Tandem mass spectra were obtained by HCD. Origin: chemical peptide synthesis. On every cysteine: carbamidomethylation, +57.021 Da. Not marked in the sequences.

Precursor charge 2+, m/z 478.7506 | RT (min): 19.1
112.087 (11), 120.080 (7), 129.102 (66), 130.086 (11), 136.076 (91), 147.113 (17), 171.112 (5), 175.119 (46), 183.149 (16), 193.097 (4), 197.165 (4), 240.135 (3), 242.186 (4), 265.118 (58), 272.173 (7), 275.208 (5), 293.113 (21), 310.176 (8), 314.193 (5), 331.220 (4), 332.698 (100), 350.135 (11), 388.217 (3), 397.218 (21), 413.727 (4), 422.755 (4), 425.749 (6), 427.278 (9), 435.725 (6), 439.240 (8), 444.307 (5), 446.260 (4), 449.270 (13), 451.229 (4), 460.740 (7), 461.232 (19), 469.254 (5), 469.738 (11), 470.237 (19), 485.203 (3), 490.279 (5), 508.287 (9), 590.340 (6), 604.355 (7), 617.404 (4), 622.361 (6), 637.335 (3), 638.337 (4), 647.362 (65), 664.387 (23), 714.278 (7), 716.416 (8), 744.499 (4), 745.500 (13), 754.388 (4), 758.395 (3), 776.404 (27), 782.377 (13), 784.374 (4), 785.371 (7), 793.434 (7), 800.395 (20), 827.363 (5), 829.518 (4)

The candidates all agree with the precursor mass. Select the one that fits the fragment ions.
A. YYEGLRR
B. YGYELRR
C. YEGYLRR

Select C (YEGYLRR).

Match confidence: very strong
What each peak is: 332.698 y5++; 136.076 immonium Y; 647.362 y5-NH3; 265.118 a2; 175.119 y1; 776.404 y6-NH3; 664.387 y5; 293.113 b2; 397.218 y6++; 470.237 prec-NH3++; 782.377 b6; 112.087 immonium R-NH3; 350.135 b3; 427.278 y3-NH3; 793.434 y6; 590.340 y4-NH3; 314.193 y2-NH3; 490.279 int. GYLR; 444.307 y3; 754.388 a6; 331.220 y2; 388.217 y6-H2O++